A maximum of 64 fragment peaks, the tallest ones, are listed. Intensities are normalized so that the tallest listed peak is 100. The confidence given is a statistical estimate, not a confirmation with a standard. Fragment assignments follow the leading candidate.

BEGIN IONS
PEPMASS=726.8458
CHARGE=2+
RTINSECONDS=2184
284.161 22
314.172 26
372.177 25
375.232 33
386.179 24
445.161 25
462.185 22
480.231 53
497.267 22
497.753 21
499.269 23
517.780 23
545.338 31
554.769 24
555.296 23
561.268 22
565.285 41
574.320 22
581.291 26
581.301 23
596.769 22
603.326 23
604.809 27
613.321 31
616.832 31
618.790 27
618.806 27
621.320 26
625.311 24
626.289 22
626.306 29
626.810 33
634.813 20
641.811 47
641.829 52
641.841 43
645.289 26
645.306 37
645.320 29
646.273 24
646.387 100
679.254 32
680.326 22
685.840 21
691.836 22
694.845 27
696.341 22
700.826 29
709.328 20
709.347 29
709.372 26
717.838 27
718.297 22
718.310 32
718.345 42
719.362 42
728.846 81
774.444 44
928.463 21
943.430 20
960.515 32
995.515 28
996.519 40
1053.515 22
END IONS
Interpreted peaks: y3 375.232, y5 545.338, y10²⁺ 618.806, y6 646.387, p-CH4SO²⁺ 694.845, p-H2O²⁺ 717.838, p-H2O²⁺ isotope 718.345, y7 774.444, y8 960.515
Peptide candidates:
- ESEM(ox)WQTAVTVR	99%
Theoretical neutral mass: 1451.6715 Da
Cleavages seen: 6 of 11
Protein match: Ketol-acid reductoisomerase (ilvC, A0A5C6LHS7)
Taxon: Phocaeicola dorei
Residues whose order the peaks leave open: E1-S2, E3-M4, A8-V9, T10-R12

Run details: Taxon: Phocaeicola dorei CL02T00C15. Conditions of this sample: strain: CL02T00C15; medium: SAB+ broth. Enzyme used for proteolysis: trypsin. The peptides were measured on timsTOF Pro.